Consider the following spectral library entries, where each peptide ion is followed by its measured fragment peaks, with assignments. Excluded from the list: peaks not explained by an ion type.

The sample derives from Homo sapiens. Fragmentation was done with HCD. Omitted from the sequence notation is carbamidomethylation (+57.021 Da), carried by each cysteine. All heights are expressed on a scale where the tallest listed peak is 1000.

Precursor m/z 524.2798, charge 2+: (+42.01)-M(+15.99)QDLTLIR
<pre>
162.06  81 "a1+"
175.12  182 "y1+"
187.14  21 "int(LT-CO)"
190.05  595 "b1+"
215.14  23 "int(LT)"
244.09  112 "int(QD)"
254.11  21 "b2-CH4SO+"
271.18  23 "y2-NH3+"
288.20  97 "y2+"
357.18  24 "int(QDL)"
369.14  25 "b3-CH4SO+"
401.29  134 "y3+"
420.75  224 "y7-H2O++"
433.14  65 "b3+"
492.28  150 "precursor-CH4SO++"
502.34  249 "y4+"
515.28  23 "precursor-H2O++"
615.42  343 "y5+"
629.26  33 "b5-H2O+"
730.45  283 "y6+"
840.49  81 "y7-H2O+"
841.48  174 "y7-NH3+"
858.50  1000 "y7+"
</pre>
Est. probability: 0.99

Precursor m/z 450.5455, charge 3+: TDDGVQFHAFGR
<pre>
173.06  137 "int(DG)"
175.12  222 "y1+"
189.09  414 "a2+"
217.08  378 "b2+"
232.14  135 "y2+"
272.12  151 "int(DGV)"
288.08  300 "int(DDG)"
294.16  196 "y5++"
379.21  335 "y3+"
423.21  472 "y7-NH3++"
431.72  147 "y7++"
509.76  404 "y9++"
567.28  423 "y10++"
587.30  909 "y5+"
624.79  244 "y11++"
734.37  1000 "y6+"
845.40  248 "y7-NH3+"
862.43  724 "y7+"
</pre>
Est. probability: 0.99

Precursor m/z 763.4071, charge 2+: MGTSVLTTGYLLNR
<pre>
136.08  144 "immonium Y"
175.12  253 "y1+"
189.07  91 "b2+"
290.12  103 "b3+"
359.14  117 "b4-H2O+"
402.25  76 "y3+"
458.21  142 "b5-H2O+"
735.42  348 "y6+"
836.47  444 "y7+"
937.51  871 "y8+"
1050.60  1000 "y9+"
1149.66  182 "y10+"
1236.70  136 "y11+"
</pre>
Est. probability: 0.99

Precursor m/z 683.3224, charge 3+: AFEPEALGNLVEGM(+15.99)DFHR
<pre>
102.05  102 "immonium E"
110.07  73 "immonium H"
120.08  469 "immonium F"
175.12  155 "y1+"
191.12  1000 "a2+"
199.11  82 "int(EP-CO)"
201.09  74 "int(EA)"
219.11  646 "b2+"
227.10  142 "int(EP)"
298.14  168 "int(PEA)"
459.24  102 "y3+"
645.80  150 "y11++"
702.34  79 "y12++"
714.33  88 "y6-CH4SO+"
737.85  109 "y13++"
778.32  171 "y6+"
818.90  81 "y15-CH4SO++"
819.40  135 "y15-CH4SO++ isotope"
850.90  319 "y15++"
907.37  245 "y7+"
1006.44  166 "y8+"
1290.57  81 "y11+"
</pre>
Est. probability: 0.99

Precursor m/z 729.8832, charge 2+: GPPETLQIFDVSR
<pre>
120.08  206 "immonium F"
127.09  1000 "a2+"
155.08  478 "b2+"
175.12  98 "y1+"
215.14  87 "int(TL)"
227.10  70 "int(PE)"
252.13  97 "b3+"
324.15  73 "int(PPE)"
328.15  58 "int(PET)"
361.22  265 "y3+"
381.18  59 "b4+"
476.25  70 "y4+"
623.31  123 "y5+"
701.37  92 "y12++"
736.40  166 "y6+"
864.46  259 "y7+"
977.54  233 "y8+"
1078.59  257 "y9+"
1207.63  168 "y10+"
1286.67  71 "y11-H2O+"
1304.68  921 "y11+"
</pre>
Est. probability: 0.99